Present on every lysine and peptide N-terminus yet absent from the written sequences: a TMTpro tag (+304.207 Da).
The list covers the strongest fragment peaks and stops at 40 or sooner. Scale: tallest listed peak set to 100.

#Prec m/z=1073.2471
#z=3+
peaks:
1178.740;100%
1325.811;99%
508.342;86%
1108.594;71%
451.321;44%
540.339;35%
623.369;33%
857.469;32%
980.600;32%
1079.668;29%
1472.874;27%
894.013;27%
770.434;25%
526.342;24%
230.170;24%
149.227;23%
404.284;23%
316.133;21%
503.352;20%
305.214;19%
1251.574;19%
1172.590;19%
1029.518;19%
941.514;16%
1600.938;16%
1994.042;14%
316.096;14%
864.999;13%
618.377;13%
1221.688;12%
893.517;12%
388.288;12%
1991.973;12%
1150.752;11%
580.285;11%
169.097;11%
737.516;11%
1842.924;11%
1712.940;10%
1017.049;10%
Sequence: KENVVFFQQGM[Oxidation]LPAM[Oxidation]SFDGK (prob. 99%)
Share of listed intensity explained: 72%
Bonds covered: 15 of 19
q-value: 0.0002
Neutral mass: 3216.719 Da
Fragment matches: b5 1178.740 | b6 1325.811 | y2 508.342 | y8-CH4SO 1108.594 | y1 451.321 | b4^2 540.339 | y3 623.369 | y5 857.469 | b3 980.600 | b4 1079.668 | b7 1472.874 | y4 770.434 | PAM[Oxidation] internal 316.133 | tag ion 305.214 | y8 1172.590 | b8 1600.938 | b9^2 864.999 | y9-CH4SO 1221.688 | b10^2 893.517 | a5 1150.752 | PA internal 169.097 | b1 737.516

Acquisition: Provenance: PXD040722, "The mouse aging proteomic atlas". The material is from Mus musculus. Conditions of this sample: strain: C57BL/6J; genotype: wild type; mixed in run: ages 6, 15, 24 and 30 months. For digestion, trypsin was used. Instrument | Orbitrap Fusion Lumos.